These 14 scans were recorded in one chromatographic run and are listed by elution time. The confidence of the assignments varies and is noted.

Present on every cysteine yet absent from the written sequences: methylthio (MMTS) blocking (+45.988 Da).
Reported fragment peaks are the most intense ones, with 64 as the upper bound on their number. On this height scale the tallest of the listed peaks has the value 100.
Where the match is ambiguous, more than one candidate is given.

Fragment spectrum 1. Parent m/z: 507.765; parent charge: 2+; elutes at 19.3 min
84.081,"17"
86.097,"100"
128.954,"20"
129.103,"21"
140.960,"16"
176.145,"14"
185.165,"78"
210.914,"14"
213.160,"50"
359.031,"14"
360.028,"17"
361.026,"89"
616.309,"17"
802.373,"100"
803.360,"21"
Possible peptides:
1. IVADGHTSSK (60%)
What each peak is: {"84.08": "immonium K-NH3", "86.10": "immonium L/I", "129.10": "y1-H2O", "185.17": "a2", "213.16": "b2", "616.31": "y6", "802.37": "y8"}

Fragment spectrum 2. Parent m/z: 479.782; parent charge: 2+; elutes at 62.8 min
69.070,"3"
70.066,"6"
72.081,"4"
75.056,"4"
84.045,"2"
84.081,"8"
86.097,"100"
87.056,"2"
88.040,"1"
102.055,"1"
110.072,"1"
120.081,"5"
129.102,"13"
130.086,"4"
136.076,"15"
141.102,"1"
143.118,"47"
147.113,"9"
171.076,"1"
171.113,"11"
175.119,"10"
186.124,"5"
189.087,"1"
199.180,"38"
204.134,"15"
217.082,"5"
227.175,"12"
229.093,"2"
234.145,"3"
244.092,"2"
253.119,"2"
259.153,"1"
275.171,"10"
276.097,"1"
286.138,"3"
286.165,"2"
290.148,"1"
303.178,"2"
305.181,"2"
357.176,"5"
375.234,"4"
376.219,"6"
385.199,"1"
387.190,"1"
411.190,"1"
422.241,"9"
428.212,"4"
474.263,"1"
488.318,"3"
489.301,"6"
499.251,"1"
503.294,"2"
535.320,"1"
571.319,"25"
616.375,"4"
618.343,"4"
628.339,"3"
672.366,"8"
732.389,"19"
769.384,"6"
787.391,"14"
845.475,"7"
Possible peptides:
1. ILNELAASK (99%)
What each peak is: {"84.05": "immonium E-H2O", "84.08": "immonium K-NH3", "86.10": "immonium L/I", "87.06": "immonium N", "102.06": "immonium E", "129.10": "y1-H2O", "130.09": "y1-NH3", "147.11": "y1", "199.18": "a2", "227.18": "b2", "234.15": "y2", "244.09": "internal NE", "305.18": "y3", "357.18": "internal LNE", "376.22": "y4", "428.21": "internal NELA", "489.30": "y5", "618.34": "y6", "732.39": "y7", "845.48": "y8"}

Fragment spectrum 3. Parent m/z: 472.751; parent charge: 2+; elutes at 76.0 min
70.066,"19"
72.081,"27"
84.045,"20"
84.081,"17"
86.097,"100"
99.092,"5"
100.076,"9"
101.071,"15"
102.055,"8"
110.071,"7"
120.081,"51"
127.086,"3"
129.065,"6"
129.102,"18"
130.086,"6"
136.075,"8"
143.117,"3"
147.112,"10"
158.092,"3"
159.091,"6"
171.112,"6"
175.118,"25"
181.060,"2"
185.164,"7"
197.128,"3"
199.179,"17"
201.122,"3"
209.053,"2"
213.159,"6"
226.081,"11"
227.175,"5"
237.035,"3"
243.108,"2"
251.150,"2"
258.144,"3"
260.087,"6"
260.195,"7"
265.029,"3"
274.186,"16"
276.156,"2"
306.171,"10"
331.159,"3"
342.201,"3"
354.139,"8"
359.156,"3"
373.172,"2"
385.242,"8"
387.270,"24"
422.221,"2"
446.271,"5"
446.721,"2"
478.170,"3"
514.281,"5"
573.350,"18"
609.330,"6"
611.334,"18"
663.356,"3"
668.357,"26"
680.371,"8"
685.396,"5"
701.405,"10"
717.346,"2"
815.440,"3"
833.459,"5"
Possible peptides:
1. ENQWLVR (99%)
What each peak is: {"72.08": "immonium V", "84.05": "immonium E-H2O", "86.10": "immonium L/I", "101.07": "immonium Q", "102.06": "a1", "158.09": "y1-NH3", "159.09": "immonium W", "175.12": "y1", "226.08": "b2-H2O", "274.19": "y2", "354.14": "b3-H2O", "387.27": "y3", "573.35": "y4", "701.41": "y5", "815.44": "y6"}

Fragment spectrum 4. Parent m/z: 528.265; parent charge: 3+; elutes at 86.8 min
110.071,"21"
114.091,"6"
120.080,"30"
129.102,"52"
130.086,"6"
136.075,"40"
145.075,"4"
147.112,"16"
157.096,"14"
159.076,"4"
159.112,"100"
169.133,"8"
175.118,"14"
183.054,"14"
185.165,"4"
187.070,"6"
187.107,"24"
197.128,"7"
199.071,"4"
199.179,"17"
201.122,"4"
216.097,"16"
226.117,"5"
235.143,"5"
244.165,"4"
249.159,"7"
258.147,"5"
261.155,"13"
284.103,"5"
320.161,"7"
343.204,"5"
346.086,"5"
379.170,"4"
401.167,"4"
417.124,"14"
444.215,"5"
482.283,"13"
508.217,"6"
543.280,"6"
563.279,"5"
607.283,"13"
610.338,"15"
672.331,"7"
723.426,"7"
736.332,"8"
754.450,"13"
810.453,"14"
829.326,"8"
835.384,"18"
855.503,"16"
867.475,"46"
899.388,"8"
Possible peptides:
1. SVADDDLGSLQGHIR (99%)
What each peak is: {"110.07": "immonium H", "159.11": "a2", "175.12": "y1", "187.11": "b2", "258.15": "b3", "346.09": "internal DDD", "401.17": "internal VADD", "417.12": "internal ADDD", "482.28": "y4", "610.34": "y5", "723.43": "y6", "810.45": "y7", "867.48": "y8"}

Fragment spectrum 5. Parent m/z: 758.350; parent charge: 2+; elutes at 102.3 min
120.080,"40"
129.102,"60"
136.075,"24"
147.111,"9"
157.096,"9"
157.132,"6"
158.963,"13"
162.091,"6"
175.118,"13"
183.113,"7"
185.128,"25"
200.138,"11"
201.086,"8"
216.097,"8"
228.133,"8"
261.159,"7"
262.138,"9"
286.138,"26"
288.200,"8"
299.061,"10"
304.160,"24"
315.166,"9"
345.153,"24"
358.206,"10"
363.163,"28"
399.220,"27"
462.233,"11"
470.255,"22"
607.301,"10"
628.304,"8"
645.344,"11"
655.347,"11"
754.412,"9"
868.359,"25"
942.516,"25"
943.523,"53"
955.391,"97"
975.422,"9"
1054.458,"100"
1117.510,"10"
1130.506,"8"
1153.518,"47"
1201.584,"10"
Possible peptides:
1. FSQVVSSCETLNR (90%)
What each peak is: {"120.08": "immonium F", "175.12": "y1", "200.14": "internal QV-CO", "216.10": "internal SQ", "228.13": "internal QV", "315.17": "internal SQV", "345.15": "b3-H2O", "363.16": "b3", "462.23": "b4", "868.36": "y7", "955.39": "y8", "1054.46": "y9", "1153.52": "y10"}

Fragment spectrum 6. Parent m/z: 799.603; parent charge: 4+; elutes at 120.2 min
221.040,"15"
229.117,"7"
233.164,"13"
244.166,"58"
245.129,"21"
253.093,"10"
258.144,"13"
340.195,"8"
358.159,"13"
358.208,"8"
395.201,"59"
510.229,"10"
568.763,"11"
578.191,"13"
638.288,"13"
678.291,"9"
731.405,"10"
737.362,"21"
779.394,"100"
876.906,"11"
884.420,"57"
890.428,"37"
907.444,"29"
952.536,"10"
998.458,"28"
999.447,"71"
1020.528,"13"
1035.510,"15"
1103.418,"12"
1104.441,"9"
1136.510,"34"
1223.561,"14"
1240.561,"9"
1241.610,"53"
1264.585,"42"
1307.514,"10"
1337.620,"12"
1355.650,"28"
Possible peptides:
1. TGVEGYHDEDGFHGVAM[Oxidation]LQHDFVQDYGR (90%)
What each peak is: {"258.14": "b3", "395.20": "y3", "510.23": "y4", "568.76": "y9++", "638.29": "y5", "737.36": "y6", "884.42": "y7", "999.45": "y8", "1103.42": "b10", "1136.51": "y9", "1264.59": "y10", "1307.51": "b12"}
Apparently also in the isolation window: ACIDEIQPFETTGK, 2+, precursor 799.36. Ions: b2 221.04, b5 578.19, y7 779.39, y8 907.44, y9 1020.53

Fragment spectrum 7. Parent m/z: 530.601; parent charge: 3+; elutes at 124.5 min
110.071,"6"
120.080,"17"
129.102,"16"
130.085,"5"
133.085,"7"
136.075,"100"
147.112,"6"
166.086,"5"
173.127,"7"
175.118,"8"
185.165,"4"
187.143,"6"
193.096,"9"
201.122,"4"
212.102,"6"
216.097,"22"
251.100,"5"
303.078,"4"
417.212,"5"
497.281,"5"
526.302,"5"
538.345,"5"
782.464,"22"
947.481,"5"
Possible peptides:
1. TNMYSPNPFHLLR (90%)
What each peak is: {"110.07": "immonium H", "120.08": "immonium F", "136.08": "immonium Y", "175.12": "y1", "212.10": "internal PN", "216.10": "b2", "251.10": "internal YS", "497.28": "y8++", "538.35": "y4", "782.46": "y6"}

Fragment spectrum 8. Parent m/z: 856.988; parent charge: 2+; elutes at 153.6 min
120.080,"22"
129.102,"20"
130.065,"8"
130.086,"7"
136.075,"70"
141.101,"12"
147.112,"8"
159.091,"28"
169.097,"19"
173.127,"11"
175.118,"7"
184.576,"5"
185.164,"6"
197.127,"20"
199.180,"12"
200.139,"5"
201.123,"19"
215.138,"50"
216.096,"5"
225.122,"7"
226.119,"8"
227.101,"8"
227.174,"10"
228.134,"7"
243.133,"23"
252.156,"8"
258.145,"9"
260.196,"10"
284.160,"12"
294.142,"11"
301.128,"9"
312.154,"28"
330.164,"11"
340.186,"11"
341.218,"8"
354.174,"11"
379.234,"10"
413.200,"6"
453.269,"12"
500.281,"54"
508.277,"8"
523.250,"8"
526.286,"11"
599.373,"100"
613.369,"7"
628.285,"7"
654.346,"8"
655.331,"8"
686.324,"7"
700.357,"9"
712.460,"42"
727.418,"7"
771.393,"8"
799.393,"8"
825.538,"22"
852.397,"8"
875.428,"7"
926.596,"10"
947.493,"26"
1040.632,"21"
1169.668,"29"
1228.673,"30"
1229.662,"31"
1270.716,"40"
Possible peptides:
1. EISLTENTILPEIIK (99%)
What each peak is: {"129.10": "y1-H2O", "130.09": "y1-NH3", "147.11": "y1", "173.13": "internal IS-CO", "199.18": "internal IL-CO", "201.12": "internal IS", "215.14": "a2", "216.10": "internal NT", "225.12": "b2-H2O", "227.10": "internal PE", "227.17": "internal IL", "243.13": "b2", "260.20": "y2", "312.15": "b3-H2O", "330.16": "b3", "340.19": "internal LPE", "453.27": "internal ILPE", "526.29": "b5-H2O", "599.37": "y5", "655.33": "b6-H2O", "712.46": "y6", "727.42": "y13-NH3++", "825.54": "y7", "926.60": "y8", "1040.63": "y9", "1169.67": "y10", "1270.72": "y11"}

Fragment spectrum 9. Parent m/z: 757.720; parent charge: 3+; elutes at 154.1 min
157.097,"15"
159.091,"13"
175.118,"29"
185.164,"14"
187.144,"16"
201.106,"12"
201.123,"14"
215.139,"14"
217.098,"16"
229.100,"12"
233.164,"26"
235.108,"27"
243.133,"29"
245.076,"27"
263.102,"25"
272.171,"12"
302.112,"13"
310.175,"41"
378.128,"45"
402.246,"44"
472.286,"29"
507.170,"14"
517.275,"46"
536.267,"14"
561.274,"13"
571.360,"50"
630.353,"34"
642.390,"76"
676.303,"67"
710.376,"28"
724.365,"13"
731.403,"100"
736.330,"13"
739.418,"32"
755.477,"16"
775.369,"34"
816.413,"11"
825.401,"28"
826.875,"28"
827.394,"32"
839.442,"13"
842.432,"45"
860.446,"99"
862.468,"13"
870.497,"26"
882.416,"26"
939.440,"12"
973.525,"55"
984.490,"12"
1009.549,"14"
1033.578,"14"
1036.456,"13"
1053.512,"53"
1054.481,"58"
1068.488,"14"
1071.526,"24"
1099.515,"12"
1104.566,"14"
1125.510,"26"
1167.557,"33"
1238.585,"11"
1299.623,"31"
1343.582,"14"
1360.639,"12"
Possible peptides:
1. MGPFEEHSPILYDIAVTVPR (90%)
What each peak is: {"175.12": "y1", "272.17": "y2", "472.29": "y4", "571.36": "y5", "642.39": "y6", "755.48": "y7", "870.50": "y8", "1033.58": "y9", "1125.51": "b10", "1238.59": "b11"}

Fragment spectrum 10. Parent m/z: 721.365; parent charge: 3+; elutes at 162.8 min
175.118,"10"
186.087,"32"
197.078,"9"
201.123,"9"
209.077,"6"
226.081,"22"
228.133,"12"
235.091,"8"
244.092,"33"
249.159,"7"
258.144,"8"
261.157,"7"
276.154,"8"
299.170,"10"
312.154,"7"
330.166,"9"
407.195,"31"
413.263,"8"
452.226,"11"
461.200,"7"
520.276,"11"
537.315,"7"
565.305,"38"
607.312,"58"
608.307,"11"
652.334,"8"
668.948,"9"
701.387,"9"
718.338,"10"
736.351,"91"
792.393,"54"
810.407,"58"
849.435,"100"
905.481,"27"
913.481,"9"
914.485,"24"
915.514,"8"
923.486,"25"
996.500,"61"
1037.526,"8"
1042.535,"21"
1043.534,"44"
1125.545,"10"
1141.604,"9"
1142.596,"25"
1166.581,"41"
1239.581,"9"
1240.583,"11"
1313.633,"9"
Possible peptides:
1. LNSHISGTINEFLESLMEK (99%)
What each peak is: {"201.12": "internal IS", "226.08": "internal NE-H2O", "228.13": "b2", "244.09": "internal NE", "258.14": "y2-H2O", "261.16": "internal FL", "276.15": "y2", "312.15": "internal LES-H2O", "330.17": "internal LES", "407.20": "y3", "452.23": "b4", "520.28": "y4", "537.32": "a5", "565.31": "b5", "607.31": "y5", "652.33": "b6", "718.34": "y6-H2O", "736.35": "y6", "792.39": "b8-H2O", "810.41": "b8", "849.44": "y7", "905.48": "b9-H2O", "923.49": "b9", "996.50": "y8", "1037.53": "b10", "1125.55": "y9", "1166.58": "b11", "1239.58": "y10", "1240.58": "y10 13C", "1313.63": "b12"}

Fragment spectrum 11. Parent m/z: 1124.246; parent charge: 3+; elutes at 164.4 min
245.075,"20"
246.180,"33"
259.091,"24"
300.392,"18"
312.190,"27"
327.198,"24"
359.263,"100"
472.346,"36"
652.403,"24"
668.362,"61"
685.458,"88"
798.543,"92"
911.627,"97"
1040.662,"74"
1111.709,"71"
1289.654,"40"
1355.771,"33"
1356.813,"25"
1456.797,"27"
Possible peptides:
1. VLPLTQLDSTQEDEEESTDEAELINVLLVK (90%)
What each peak is: {"245.08": "internal ED", "246.18": "y2", "259.09": "internal EE", "312.19": "internal PLT", "359.26": "y3", "472.35": "y4", "652.40": "b6", "668.36": "internal PLTQLD", "685.46": "y6", "798.54": "y7", "911.63": "y8", "1040.66": "y9", "1111.71": "y10", "1355.77": "y12", "1456.80": "y13"}

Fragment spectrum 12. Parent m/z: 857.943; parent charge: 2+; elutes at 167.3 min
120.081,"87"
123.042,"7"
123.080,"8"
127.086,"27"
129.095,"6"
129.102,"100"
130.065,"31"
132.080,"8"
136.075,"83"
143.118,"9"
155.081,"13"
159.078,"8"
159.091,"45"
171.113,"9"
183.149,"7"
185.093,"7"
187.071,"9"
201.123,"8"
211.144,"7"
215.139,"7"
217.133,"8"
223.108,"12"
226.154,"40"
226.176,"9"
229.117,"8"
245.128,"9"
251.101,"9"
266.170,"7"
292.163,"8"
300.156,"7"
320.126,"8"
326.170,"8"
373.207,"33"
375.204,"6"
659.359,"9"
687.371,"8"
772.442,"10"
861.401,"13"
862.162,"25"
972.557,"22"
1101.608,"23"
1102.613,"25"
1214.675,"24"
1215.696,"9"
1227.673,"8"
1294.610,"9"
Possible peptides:
1. YSSYLESLLGQWIR (90%)
What each peak is: {"136.08": "immonium Y", "159.09": "immonium W", "223.11": "a2", "251.10": "b2", "320.13": "b3-H2O", "659.36": "y5", "772.44": "y6", "972.56": "y8", "1101.61": "y9", "1102.61": "y9 13C", "1214.68": "y10"}

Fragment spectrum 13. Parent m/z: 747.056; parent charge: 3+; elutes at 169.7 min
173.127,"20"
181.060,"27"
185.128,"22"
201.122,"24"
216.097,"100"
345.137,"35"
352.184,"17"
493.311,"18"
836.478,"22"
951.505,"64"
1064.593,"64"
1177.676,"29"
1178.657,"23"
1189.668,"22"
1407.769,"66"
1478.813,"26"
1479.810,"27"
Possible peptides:
1. SQEMTALATELLDTIEAFKK (90%)
What each peak is: {"185.13": "internal AL", "216.10": "b2", "345.14": "b3", "493.31": "y4", "836.48": "y7", "951.51": "y8", "1064.59": "y9", "1177.68": "y10", "1407.77": "y12", "1478.81": "y13", "1479.81": "y13 13C"}

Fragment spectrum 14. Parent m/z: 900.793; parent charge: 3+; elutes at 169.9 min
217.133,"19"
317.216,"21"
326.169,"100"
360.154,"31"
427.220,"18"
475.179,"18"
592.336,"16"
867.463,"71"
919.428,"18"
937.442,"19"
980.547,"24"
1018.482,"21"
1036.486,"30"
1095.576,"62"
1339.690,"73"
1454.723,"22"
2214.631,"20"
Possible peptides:
1. VLYM[Oxidation]SPTEVPLDPFDIFQFQGLK (90%)
What each peak is: {"317.22": "y3", "326.17": "internal EVP", "360.15": "internal DPF", "475.18": "internal DPFD", "592.34": "y5", "867.46": "y7", "919.43": "b8-H2O", "980.55": "y8", "1018.48": "b9-H2O", "1036.49": "b9", "1095.58": "y9", "1339.69": "y11", "1454.72": "y12"}

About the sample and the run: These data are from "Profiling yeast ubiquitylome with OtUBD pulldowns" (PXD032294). The material is from Saccharomyces cerevisiae. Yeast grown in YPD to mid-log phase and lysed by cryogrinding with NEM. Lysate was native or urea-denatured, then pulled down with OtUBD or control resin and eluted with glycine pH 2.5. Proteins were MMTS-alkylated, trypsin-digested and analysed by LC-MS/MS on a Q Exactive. Sample details: material: whole cell lysate, affinity pulldown eluate; medium: YPD; time: mid-exponential phase. The protein sample was treated with trypsin for digestion. The instrument used was Q Exactive.